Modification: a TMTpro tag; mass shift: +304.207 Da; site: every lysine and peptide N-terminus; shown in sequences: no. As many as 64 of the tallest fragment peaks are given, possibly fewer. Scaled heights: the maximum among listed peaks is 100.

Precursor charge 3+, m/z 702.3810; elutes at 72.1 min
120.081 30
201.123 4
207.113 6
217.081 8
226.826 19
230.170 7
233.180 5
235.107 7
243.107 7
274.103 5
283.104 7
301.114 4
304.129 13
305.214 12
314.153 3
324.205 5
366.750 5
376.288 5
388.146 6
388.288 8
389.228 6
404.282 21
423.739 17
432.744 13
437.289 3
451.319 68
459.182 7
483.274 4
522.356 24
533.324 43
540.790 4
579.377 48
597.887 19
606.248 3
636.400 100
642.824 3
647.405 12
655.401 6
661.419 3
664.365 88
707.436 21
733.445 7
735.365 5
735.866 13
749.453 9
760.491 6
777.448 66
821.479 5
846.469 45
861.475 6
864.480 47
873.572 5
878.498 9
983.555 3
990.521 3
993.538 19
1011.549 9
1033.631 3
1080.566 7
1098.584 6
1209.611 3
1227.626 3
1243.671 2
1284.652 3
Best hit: VEMISFSEGNAGGAK, tentative, 45% / VEMLSFSEGNAGGAK, tentative, 45%
Leucine and isoleucine cannot be told apart here.
Fragment matches, assuming the first:
m/z 120.081: imm. F
m/z 201.123: int(IS)
m/z 207.113: int(SF-CO)
m/z 217.081: int(SE)
m/z 235.107: int(SF)
m/z 243.107: int(GNA)
m/z 274.103: int(SEG)
m/z 283.104: int(EGN-H2O)
m/z 301.114: int(EGN)
m/z 305.214: intact tag
m/z 376.288: a1
m/z 388.146: int(SEGN)
m/z 404.282: b1
m/z 451.319: y1
m/z 522.356: y2
m/z 533.324: b2
m/z 579.377: y3
m/z 636.400: y4
m/z 664.365: b3
m/z 707.436: y5
m/z 749.453: a4
m/z 777.448: b4
m/z 821.479: y6
m/z 846.469: b5-H2O
m/z 861.475: y7-NH3
m/z 864.480: b5
m/z 878.498: y7
m/z 983.555: a6
m/z 990.521: y8-NH3
m/z 993.538: b6-H2O
m/z 1011.549: b6
m/z 1080.566: b7-H2O
m/z 1098.584: b7
m/z 1209.611: b8-H2O
m/z 1227.626: b8
m/z 1284.652: b9

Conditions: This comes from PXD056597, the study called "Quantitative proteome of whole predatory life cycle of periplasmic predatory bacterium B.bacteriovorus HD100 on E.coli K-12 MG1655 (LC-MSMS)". Taxon: Bdellovibrio bacteriovorus HD100. The sample: strain: HD100 and K-12 MG1655; material: cell pellet; genotype: wild type; medium: Ca/HEPES buffer. Peptides were produced with trypsin as the protease. Data were collected on Orbitrap Fusion Lumos.